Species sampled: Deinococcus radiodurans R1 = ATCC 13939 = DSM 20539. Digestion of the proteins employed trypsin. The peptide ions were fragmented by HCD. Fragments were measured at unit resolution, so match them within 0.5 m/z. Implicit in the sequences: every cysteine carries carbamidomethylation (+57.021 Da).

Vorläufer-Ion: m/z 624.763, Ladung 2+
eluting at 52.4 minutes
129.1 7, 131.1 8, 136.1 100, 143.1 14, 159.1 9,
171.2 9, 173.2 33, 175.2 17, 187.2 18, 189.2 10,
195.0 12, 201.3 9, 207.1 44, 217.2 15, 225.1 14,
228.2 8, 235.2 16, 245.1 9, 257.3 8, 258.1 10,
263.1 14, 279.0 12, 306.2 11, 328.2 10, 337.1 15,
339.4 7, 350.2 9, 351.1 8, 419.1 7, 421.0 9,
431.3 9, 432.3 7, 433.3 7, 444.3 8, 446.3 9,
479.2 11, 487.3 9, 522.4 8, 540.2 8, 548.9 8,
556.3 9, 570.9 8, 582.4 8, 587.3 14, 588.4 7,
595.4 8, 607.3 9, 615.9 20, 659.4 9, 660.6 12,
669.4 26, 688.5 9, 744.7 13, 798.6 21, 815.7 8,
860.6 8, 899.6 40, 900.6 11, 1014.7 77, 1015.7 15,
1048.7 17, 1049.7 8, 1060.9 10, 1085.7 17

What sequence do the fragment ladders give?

Converting the precursor at m/z 624.763 (2+) to neutral mass gives 1247.511 Da.

Take water plus a proton (19.018) as the start and read the y series from the C-terminus:
y1 175.2: +156.2 = R
y2 306.2: +131.0 = M
y4 582.4: +276.2 = possibly E + F, or E + M(+15.99), or L/I + Y
y5 669.4: +87.0 = S
y6 798.6: +129.2 = E
y7 899.6: +101.0 = T
y8 1014.7: +115.1 = D
y9 1085.7: +71.0 = A
Gap from the last y ion to MH+: 162.8 = Y

b ions, from the N-terminus, starting at a proton (1.007):
b2 235.2: +234.2 = possibly A + Y, or F + S, or H + P, or M(+15.99) + S
b3 350.2: +115.0 = D

Putting the steps together: YADTES[276.2]MR. This is not a full sequence.

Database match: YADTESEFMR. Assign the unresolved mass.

Gap 276.2 -> EF (276.111)
The peptide's calculated mass is 1247.513 Da.

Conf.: confident
Explained peaks:
- 175.2: y1
- 207.1: a2
- 217.2: b2-H2O
- 235.2: b2
- 306.2: y2
- 350.2: b3
- 582.4: y4
- 615.9: precursor-H2O^2
- 669.4: y5
- 798.6: y6
- 899.6: y7
- 900.6: y7 13C
- 1014.7: y8
- 1015.7: y8 13C
- 1085.7: y9